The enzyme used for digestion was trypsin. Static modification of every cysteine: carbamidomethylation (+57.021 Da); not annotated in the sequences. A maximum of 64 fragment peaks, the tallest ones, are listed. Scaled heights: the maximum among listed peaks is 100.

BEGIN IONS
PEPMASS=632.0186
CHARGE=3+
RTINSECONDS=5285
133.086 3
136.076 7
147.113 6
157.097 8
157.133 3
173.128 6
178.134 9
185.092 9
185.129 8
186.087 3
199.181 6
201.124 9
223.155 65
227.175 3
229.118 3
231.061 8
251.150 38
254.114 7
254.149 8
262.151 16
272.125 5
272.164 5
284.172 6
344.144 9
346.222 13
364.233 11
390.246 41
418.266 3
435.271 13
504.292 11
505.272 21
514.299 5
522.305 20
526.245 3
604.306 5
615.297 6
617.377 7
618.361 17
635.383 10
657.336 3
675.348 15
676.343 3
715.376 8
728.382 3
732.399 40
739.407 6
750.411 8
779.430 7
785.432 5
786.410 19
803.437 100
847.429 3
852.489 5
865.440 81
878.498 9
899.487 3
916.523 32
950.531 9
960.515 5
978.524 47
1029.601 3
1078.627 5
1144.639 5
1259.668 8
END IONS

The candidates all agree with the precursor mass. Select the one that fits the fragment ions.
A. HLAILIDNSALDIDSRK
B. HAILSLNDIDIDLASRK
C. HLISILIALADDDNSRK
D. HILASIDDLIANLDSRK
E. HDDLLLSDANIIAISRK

D fits best. Ion matches (b and y): 6 for A, 6 for B, 5 for C, 18 for D and 3 for E.

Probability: 0.99
Peak annotations: y1 at 147.113, internal LA-CO at 157.133, internal SI-CO at 173.128, internal LA at 185.129, internal AN at 186.087, internal IL-CO at 199.181, internal SI at 201.124, a2 at 223.155, internal IL at 227.175, internal ID at 229.118, internal DD at 231.061, b2 at 251.150, internal LAS-H2O at 254.149, internal LAS at 272.164, internal IDD at 344.144, b3-H2O at 346.222, b3 at 364.233, y3 at 390.246, b4 at 435.271, b5-H2O at 504.292, y4 at 505.272, b5 at 522.305, b6-H2O at 617.377, y5 at 618.361, b6 at 635.383, y6-NH3 at 715.376, y6 at 732.399, b7 at 750.411, y7-H2O at 785.432, y7-NH3 at 786.410, y7 at 803.437, b8-H2O at 847.429, b8 at 865.440, y8-NH3 at 899.487, y8 at 916.523, a9 at 950.531, b9-H2O at 960.515, b9 at 978.524, y9 at 1029.601, y10 at 1144.639, y11 at 1259.668